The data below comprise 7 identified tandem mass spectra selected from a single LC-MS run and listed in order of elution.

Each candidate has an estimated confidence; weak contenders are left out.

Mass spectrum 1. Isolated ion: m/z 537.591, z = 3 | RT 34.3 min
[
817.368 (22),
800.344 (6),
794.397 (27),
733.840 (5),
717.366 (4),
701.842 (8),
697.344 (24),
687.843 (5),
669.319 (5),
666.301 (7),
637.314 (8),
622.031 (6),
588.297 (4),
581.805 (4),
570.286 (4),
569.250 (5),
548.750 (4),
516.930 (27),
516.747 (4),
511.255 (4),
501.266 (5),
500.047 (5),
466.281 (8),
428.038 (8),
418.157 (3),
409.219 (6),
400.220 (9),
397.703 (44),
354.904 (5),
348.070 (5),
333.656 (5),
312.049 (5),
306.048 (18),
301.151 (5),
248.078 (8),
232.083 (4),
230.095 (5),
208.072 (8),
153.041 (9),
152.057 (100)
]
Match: KGDVTSNDPC[Carbamidomethyl]AYRK
Confidence: secure, 99%
Mods: carbamidomethylation on C10 | Backbone bonds with an ion: 7 of 13 | Order not shown by the fragments: K1-D3, N7-D8, C10-A11, Y12-K14
Marked peaks: 466.281 is y3 | 697.344 is y5 | 794.397 is y6 | 397.703 is y6^2 | 301.151 is b3 | 400.220 is b4 | 501.266 is b5 | 588.297 is b6 | 817.368 is b8 | 570.286 is b6-H2O | 800.344 is b8-NH3 | 418.157 is int. TSND

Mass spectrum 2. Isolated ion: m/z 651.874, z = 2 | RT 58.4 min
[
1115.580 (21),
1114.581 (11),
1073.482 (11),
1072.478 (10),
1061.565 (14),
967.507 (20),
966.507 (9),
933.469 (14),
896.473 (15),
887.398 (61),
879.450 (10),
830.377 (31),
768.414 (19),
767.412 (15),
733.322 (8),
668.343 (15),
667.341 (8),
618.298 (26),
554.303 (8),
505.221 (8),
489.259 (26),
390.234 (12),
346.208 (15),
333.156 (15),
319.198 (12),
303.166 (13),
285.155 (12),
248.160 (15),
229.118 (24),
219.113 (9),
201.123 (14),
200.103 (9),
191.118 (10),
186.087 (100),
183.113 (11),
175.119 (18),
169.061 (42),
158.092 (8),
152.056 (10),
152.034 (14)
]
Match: KIKDMILDAGAK
Confidence: probable, 90%
Mods: none | Backbone bonds with an ion: 3 of 11 | Order not shown by the fragments: K1-I2, D4-D8, A9-K12
Marked peaks: 346.208 is y4 | 933.469 is y9 | 1061.565 is y10 | 201.123 is y2-NH3
Looks chimeric with: LDGQGPDEGAWR (2+, m/z 650.80): 175.119 is y1 | 229.118 is b2 | 489.259 is y4 | 618.298 is y5 | 733.322 is y6 | 830.377 is y7 | 887.398 is y8 | 1072.478 is y10

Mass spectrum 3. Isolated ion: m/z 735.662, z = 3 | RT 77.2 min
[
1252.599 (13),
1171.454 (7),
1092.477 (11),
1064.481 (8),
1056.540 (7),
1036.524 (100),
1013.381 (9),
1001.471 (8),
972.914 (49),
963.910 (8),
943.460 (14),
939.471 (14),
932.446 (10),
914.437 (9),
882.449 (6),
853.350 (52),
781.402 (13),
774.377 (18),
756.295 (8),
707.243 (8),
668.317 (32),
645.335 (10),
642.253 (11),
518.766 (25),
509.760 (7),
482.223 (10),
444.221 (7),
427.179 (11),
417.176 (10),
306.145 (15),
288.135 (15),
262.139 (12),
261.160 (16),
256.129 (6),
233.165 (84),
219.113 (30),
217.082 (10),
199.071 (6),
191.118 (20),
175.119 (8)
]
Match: FLPDRYIEGTC[Carbamidomethyl]PNC[Carbamidomethyl]GYDK
Confidence: probable, 90%
Mods: carbamidomethylation on C11 and carbamidomethylation on C14 | Backbone bonds with an ion: 8 of 17 | Order not shown by the fragments: F1-L2, P3-E8, G9-T10, G15-Y16, D17-K18
Marked peaks: 262.139 is y2 | 482.223 is y4 | 642.253 is y5 | 756.295 is y6 | 853.350 is y7 | 427.179 is y7^2 | 1013.381 is y8 | 1171.454 is y10 | 972.914 is y16^2 | 261.160 is b2 | 963.910 is b16-NH3^2 | 233.165 is a2 | 645.335 is int. PDRYI | 707.243 is int. PNC[Carbamidomethyl]GYD | 774.377 is int. PDRYIE
Looks chimeric with: FASEPGTIGYIC[Carbamidomethyl]R (2+, m/z 735.85): 175.119 is y1 | 219.113 is b2 | 306.145 is b3 | 668.317 is y5 | 781.402 is y6 | 882.449 is y7 | 939.471 is y8 | 1036.524 is y9 | 1252.599 is y11

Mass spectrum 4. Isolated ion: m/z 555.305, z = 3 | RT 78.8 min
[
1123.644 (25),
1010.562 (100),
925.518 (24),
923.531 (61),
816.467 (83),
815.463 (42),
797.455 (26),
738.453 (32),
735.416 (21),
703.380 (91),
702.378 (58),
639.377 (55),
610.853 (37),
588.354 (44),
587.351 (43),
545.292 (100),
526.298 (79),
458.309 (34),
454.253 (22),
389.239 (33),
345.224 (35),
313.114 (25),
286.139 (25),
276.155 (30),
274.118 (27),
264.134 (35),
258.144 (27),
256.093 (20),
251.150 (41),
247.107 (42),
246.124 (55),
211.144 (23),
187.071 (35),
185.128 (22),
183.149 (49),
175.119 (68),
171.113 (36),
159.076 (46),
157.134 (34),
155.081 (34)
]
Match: IGDTGPLSGQVIHIEK
Confidence: secure, 99%
Mods: none | Backbone bonds with an ion: 11 of 15 | Order not shown by the fragments: I1-G2, T4-G5, G9-Q10, E15-K16
Marked peaks: 276.155 is y2 | 389.239 is y3 | 526.298 is y4 | 639.377 is y5 | 738.453 is y6 | 923.531 is y8 | 1010.562 is y9 | 1123.644 is y10 | 610.853 is y11^2 | 171.113 is b2 | 286.139 is b3 | 258.144 is a3

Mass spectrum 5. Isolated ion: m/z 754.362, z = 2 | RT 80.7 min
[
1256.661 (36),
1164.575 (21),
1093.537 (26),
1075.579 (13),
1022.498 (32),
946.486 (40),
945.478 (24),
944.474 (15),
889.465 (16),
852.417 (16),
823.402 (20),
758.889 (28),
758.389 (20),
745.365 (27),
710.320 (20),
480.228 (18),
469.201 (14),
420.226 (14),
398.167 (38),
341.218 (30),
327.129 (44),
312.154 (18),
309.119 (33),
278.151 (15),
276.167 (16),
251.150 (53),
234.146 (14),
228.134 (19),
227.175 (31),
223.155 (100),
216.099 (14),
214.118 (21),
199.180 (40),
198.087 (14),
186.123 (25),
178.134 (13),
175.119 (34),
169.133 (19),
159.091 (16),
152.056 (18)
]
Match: QSQAAAQLTEAMMK
Confidence: secure, 99%
Mods: none | Backbone bonds with an ion: 8 of 13 | Order not shown by the fragments: Q1-S2, A6-Q7, T9-E10, A11-M12, M13-K14
Marked peaks: 278.151 is y2 | 480.228 is y4 | 710.320 is y6 | 823.402 is y7 | 1022.498 is y9 | 1093.537 is y10 | 1164.575 is y11 | 216.099 is b2 | 198.087 is b2-H2O | 327.129 is b3-NH3 | 398.167 is b4-NH3 | 469.201 is b5-NH3 | 745.365 is prec-H2O^2 | 214.118 is int. AAA

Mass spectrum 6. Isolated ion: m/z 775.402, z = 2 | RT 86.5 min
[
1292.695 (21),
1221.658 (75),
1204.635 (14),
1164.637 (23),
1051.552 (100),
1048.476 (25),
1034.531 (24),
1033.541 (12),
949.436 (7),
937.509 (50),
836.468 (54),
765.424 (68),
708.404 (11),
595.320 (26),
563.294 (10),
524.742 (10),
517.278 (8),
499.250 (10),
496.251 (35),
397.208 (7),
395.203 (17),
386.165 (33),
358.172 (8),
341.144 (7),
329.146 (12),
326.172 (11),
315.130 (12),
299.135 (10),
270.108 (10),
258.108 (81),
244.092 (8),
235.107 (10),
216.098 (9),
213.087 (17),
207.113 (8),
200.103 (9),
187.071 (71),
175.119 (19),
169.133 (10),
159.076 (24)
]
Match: DAAAGLNTAGLVTGYR
Confidence: secure, 99%
Mods: none | Backbone bonds with an ion: 13 of 15 | Order not shown by the fragments: D1-A2, G14-Y15
Marked peaks: 175.119 is y1 | 395.203 is y3 | 496.251 is y4 | 595.320 is y5 | 708.404 is y6 | 765.424 is y7 | 836.468 is y8 | 937.509 is y9 | 1051.552 is y10 | 1164.637 is y11 | 1221.658 is y12 | 1292.695 is y13 | 187.071 is b2 | 258.108 is b3 | 329.146 is b4 | 386.165 is b5 | 499.250 is b6 | 1033.541 is y10-H2O | 1034.531 is y10-NH3 | 517.278 is y10-H2O^2 | 1204.635 is y12-NH3 | 159.076 is a2 | 358.172 is a5 | 200.103 is int. AAG | 216.098 is int. NT

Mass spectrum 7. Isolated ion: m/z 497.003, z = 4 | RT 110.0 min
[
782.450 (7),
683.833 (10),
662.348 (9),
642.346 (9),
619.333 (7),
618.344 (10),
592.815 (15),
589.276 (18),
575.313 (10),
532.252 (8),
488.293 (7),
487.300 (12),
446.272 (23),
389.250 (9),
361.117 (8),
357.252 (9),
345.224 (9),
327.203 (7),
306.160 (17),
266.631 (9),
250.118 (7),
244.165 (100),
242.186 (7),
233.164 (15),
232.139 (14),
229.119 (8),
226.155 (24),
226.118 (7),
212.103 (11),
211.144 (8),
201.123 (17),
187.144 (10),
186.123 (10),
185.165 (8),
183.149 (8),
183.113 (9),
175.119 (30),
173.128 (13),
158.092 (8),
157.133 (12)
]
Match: AALKEEFGYKNDMMIPK
Confidence: probable, 90%
Mods: none | Backbone bonds with an ion: 5 of 16 | Order not shown by the fragments: A1-E6, F7-D12, P16-K17
Marked peaks: 244.165 is y2 | 357.252 is y3 | 488.293 is y4 | 619.333 is y5 | 642.346 is b6 | 683.833 is b12^2 | 226.155 is y2-H2O | 361.117 is int. NDM

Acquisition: Species in the dataset: Alteromonas macleodii and Ruegeria pomeroyi DSS-3. Two copiotrophic marine bacteria, Ruegeria pomeroyi DSS-3 and Alteromonas macleodii MIT1002, were grown in batch culture on glucose, acetate, or both at equal carbon equivalents. Growth, uptake, respiration and gene and protein expression were followed through the growth cycle to understand determinants of bacterial growth and carbon use efficiency. Proteomes of biological triplicates were measured by label-free LC-MS/MS. Recorded for this sample: strain: DSS-3; material: cells; medium: glucose + acetate. The proteins were cleaved with trypsin. MS/MS acquired on Orbitrap Fusion.